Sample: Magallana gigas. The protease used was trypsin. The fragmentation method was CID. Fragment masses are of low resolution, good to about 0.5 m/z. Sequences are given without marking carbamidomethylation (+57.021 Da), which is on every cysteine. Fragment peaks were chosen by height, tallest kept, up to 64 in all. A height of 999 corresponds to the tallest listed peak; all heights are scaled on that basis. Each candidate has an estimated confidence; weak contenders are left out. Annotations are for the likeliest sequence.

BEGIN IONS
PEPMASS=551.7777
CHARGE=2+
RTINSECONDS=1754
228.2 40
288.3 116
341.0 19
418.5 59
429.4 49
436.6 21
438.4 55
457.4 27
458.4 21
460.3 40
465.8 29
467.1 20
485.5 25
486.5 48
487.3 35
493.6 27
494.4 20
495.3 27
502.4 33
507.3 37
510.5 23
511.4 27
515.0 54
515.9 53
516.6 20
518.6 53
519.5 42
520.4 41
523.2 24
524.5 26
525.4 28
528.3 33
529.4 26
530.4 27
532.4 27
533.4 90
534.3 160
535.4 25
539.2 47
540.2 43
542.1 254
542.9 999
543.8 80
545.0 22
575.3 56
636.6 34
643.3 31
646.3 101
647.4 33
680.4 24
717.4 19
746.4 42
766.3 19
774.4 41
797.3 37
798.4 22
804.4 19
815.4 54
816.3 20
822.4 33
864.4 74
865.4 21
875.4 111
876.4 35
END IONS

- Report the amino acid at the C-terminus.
  Arginine, R.

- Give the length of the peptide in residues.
  Its length is 10 residues.

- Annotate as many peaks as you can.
  460.3 (y4) | 575.3 (y5 +D) | 646.3 (y6 +A) | 774.4 (y7 +Q) | 875.4 (y8 +T) | 228.2 (b2 +LN) | 457.4 (b4 +TQ) | 528.3 (b5 +A) | 643.3 (b6 +D) | 815.4 (b8 +GD) | 797.3 (b8-H2O) | 288.3 (y2 or y5²⁺) | 542.9 (parent-H2O²⁺) | 647.4 (y6 iso1) | 816.3 (b8 iso1) | 876.4 (y8 iso1)

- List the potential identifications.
  1. LNTQADGDIR (99%)

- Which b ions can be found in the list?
  b2, b4, b5, b6 and b8.

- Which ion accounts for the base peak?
  The ion at m/z 542.9 is parent-H2O²⁺, corresponding to the whole peptide after loss of water.

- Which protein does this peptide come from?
  Vacuolar protein sorting-associated protein 13A (A0A8W8JIM8), residues 1530 to 1539 (shared; other genes: 4).

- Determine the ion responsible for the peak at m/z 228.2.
  It is b2 at m/z 228.2: the first 2 residues (LN), charge 1+.